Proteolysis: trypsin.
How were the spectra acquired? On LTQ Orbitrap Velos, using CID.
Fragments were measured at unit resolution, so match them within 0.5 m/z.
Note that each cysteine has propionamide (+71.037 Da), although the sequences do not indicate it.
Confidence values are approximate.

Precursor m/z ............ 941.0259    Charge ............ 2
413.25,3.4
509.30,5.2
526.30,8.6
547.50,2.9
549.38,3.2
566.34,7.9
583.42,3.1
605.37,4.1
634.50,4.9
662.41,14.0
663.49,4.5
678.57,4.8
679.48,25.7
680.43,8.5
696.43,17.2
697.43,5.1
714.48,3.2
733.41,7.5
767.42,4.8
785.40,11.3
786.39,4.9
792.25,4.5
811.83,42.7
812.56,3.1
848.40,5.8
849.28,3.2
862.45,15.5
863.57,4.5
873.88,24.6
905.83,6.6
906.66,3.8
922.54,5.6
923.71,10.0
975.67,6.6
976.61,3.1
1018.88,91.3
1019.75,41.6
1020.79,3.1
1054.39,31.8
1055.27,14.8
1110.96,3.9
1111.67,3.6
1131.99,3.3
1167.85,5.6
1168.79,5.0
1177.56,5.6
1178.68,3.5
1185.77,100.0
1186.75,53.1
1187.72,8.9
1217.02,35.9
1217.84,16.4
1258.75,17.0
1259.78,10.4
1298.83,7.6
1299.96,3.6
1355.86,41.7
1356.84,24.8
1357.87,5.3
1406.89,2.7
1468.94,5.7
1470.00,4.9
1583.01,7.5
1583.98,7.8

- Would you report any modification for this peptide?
  No, none.

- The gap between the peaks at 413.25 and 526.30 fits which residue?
  The separation is 113.05, consistent with leucine or isoleucine (L/I) at residue mass 113.08.

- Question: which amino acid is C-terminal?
  It is arginine (R).

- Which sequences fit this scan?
  1) NAINIGLPLIEADTTGIR [near certain, 99%]

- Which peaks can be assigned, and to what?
  547.50 y5; 662.41 y6; 733.41 y7; 862.45 y8; 975.67 y9; 1185.77 y11; 1298.83 y12; 1355.86 y13; 1468.94 y14; 1583.01 y15; 792.25 y15²⁺; 413.25 b4; 526.30 b5; 583.42 b6; 696.43 b7; 509.30 b5-NH3; 566.34 b6-NH3; 679.48 b7-NH3; 663.49 y6+i; 680.43 b7-NH3+i; 697.43 b7+i; 863.57 y8+i; 976.61 y9+i; 1186.75 y11+i; 1299.96 y12+i; 1356.84 y13+i; 1470.00 y14+i; 1583.98 y15+i

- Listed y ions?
  y5, y6, y7, y8, y9, y11, y12, y13, y14 and y15.

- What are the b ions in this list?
  b4, b5, b6 and b7.